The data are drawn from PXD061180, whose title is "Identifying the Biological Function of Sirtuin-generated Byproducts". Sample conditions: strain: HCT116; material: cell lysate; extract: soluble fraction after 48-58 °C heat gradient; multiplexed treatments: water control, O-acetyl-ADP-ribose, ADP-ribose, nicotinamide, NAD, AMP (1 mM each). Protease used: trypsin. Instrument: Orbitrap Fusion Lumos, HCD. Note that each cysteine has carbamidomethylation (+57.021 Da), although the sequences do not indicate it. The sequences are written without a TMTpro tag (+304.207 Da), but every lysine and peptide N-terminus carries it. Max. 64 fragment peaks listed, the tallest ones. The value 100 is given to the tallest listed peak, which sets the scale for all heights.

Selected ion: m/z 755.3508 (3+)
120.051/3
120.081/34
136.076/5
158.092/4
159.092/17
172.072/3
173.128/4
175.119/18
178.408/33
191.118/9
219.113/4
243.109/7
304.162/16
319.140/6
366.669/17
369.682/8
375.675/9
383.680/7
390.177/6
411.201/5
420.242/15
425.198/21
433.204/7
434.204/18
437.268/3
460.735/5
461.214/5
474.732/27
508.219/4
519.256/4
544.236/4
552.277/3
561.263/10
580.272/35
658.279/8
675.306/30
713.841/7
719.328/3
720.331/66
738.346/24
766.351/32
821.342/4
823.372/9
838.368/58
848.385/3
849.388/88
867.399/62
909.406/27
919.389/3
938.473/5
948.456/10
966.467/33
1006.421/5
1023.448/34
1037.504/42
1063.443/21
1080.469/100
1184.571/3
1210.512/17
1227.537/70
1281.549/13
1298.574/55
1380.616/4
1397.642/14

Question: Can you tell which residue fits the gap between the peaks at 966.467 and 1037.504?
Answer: The spacing comes out at 71.037. That corresponds to alanine (A), residue mass 71.037.

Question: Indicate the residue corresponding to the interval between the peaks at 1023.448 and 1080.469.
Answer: With a residue mass of 57.021, glycine (G) matches the gap of 57.021.

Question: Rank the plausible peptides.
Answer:
- DCWTVAFGNAYNQEER (99%)

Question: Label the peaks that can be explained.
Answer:
immonium F	120.081
immonium Y	136.076
y_1-NH3	158.092
immonium W	159.092
int GN	172.072
y_1	175.119
int AF-CO	191.118
int AF	219.113
int NQ	243.109
y_2	304.162
int FGN	319.140
int AFGN	390.177
b_1	420.242
y_3	433.204
y_4-NH3	544.236
a_2	552.277
y_4	561.263
b_2	580.272
y_5-NH3	658.279
y_5	675.306
b_3	766.351
y_6-NH3	821.342
y_6	838.368
b_4-H2O	849.388
b_4	867.399
y_7	909.406
a_5	938.473
b_5-H2O	948.456
b_5	966.467
y_8-NH3	1006.421
y_8	1023.448
b_6	1037.504
y_9-NH3	1063.443
y_9	1080.469
b_7	1184.571
y_10-NH3	1210.512
y_10	1227.537
y_11-NH3	1281.549
y_11	1298.574
y_12-NH3	1380.616
y_12	1397.642

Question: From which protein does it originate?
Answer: Dynein axonemal assembly factor 10 (DNAAF10, Q96MX6), residues 166 to 181.